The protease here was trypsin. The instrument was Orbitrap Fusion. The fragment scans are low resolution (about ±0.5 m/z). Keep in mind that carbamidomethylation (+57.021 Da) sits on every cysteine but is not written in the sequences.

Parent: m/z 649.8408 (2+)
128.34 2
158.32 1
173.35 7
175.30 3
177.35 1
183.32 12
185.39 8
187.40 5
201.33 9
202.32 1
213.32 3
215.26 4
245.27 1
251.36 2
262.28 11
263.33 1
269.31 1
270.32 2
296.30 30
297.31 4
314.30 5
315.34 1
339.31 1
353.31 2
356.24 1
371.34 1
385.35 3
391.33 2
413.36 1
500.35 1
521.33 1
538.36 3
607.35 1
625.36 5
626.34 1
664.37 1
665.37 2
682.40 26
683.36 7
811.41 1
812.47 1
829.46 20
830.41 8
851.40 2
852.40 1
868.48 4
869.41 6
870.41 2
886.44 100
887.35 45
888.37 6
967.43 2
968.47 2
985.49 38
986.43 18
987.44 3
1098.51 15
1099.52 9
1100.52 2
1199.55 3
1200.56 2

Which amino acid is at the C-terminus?
Arginine, i.e. R.

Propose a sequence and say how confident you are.
VTLVGFGSFESR
Conf.: very strong
Close rivals: none in contention

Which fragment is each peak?
y1 +R = 175.30, y2 +S = 262.28, y4 +FE = 538.36, y5 +S = 625.36, y6 +G = 682.40, y7 +F = 829.46, y8 +G = 886.44, y9 +V = 985.49, y10 +L = 1098.51, y11 +T = 1199.55, b2 +VT = 201.33, b3 +L = 314.30, y8-H2O = 868.48, y8-NH3 = 869.41, b2-H2O = 183.32, b3-H2O = 296.30, a4 = 385.35, y5 isotope = 626.34, y6 isotope = 683.36, y7 isotope = 830.41, y8-NH3 isotope = 870.41, y8 isotope = 887.35, y9 isotope = 986.43, y10 isotope = 1099.52, y11 isotope = 1200.56